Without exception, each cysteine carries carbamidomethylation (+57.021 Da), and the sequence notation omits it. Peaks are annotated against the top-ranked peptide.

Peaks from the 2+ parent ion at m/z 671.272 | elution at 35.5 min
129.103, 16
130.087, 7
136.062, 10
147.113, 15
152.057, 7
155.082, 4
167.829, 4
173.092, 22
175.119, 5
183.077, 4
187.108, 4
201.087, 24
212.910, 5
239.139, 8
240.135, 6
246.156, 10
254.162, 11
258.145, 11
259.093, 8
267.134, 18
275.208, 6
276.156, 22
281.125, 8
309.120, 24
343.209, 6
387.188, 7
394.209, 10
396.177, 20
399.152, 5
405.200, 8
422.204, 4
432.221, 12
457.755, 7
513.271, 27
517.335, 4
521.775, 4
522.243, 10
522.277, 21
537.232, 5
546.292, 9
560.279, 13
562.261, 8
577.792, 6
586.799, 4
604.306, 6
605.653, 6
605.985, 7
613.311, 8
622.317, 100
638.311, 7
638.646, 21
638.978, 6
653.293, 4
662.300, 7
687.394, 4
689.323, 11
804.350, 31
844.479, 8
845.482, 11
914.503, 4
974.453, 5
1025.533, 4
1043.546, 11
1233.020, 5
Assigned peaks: {"175.119": "y1", "246.156": "y2", "432.221": "y4", "560.279": "y5", "689.323": "y6", "804.350": "y7", "974.453": "y9", "201.087": "b2", "522.243": "y10-H3PO4²⁺", "183.077": "b2-H2O", "173.092": "a2"}
Candidate sequences:
#1 EAS[+79.9663]GLDEQGEAR [confident]
Mods: phosphorylation on S3
Monoisotopic mass: 1340.5246 Da
Explained intensity: 21%
Source protein: Cell adhesion molecule 4 (CADM4, Q8NFZ8)
Residues: 359-370
Specificity: one end was not made by the enzyme

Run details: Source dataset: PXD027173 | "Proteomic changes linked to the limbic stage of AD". Material from Homo sapiens was analysed. Sample conditions: material: brain tissue, entorhinal cortex; clinical group: Alzheimer's disease (Braak stage III-IV); extract: Fe(III)-IMAC phosphopeptide enrichment. Proteins were cut into peptides with trypsin. Peptides were fragmented with HCD and the spectra were recorded on Q Exactive HF.